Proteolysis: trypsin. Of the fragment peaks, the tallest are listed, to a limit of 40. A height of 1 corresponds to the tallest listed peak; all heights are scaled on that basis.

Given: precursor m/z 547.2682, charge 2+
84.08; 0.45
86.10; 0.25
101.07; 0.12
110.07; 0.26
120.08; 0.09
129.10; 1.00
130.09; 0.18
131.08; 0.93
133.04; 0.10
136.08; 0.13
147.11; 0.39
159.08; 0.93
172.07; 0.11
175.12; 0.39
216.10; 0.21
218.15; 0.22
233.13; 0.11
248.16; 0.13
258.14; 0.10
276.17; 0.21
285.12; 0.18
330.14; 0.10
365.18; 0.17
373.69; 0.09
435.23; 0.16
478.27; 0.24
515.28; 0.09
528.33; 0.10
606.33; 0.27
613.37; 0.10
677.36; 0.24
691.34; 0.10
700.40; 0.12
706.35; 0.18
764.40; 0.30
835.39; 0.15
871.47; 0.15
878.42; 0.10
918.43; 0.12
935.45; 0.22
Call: SAGNSAQLM[Oxidation]AK
Confidence in the match: very high
Also possible: none close
PTMs: oxidation on M9
Mass error: -1.4 ppm
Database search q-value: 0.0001
Observed mass: 1092.522 Da
Stretches of unproven order: S1-A2
What each peak is:
84.08,K-NH3 immonium
86.10,L/I immonium
101.07,Q immonium
129.10,y1-H2O
130.09,y1-NH3
131.08,a2
147.11,y1
159.08,b2
172.07,int. GN
216.10,b3
218.15,y2
330.14,b4
365.18,y3
373.69,y7-H2O++
478.27,y4
606.33,y5
613.37,y6-CH4SO
677.36,y6
700.40,y7-CH4SO
764.40,y7
871.47,y9-CH4SO
918.43,y9-NH3